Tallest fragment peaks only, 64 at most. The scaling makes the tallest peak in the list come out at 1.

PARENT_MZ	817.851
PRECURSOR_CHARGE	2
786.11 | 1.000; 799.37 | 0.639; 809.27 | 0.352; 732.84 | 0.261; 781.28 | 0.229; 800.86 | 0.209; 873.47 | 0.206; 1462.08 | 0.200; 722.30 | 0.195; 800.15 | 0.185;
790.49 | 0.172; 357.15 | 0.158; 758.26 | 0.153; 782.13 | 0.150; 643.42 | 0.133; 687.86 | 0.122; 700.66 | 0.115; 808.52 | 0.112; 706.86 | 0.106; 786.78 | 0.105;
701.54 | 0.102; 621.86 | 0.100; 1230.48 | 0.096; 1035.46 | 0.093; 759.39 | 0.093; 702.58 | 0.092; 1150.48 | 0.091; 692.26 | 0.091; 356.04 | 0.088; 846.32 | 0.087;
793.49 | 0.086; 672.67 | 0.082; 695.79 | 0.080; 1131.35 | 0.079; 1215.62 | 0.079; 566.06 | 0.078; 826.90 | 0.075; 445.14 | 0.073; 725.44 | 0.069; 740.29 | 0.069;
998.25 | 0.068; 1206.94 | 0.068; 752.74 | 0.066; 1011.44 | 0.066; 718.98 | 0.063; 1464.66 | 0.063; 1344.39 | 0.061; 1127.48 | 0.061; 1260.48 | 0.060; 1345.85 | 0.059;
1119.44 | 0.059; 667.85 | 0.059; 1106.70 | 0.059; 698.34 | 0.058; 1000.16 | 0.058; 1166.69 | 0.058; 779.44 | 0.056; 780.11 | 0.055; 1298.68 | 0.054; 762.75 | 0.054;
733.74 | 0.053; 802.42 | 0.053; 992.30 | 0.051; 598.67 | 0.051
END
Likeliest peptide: GLWEEM(ox)DDTHMVR [confident, 99%]
Elemental formula: C68H103N19O24S2; Monoisotopic mass: 1633.6865 Da; Intensity explained: 22%; Precursor neutral mass: 1633.687 Da
What each peak is: 357.15 = b3; 643.42 = y5; 732.84 = y11^2+; 740.29 = y6-H2O; 758.26 = y6; 759.39 = y6 iso1; 809.27 = parent-H2O^2+; 873.47 = y7; 992.30 = b8; 1131.35 = y9-H2O; 1230.48 = b10; 1260.48 = y10-H2O; 1464.66 = y11

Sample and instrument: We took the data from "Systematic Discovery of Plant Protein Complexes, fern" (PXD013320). Taxon: Ceratopteris richardii. Conditions of this sample: run type: fraction series; material: frond extract; extract: native extract, size exclusion chromatography. The sample was digested using trypsin. Source instrument: Orbitrap Fusion. Fragment masses are of low resolution, good to about 0.5 m/z.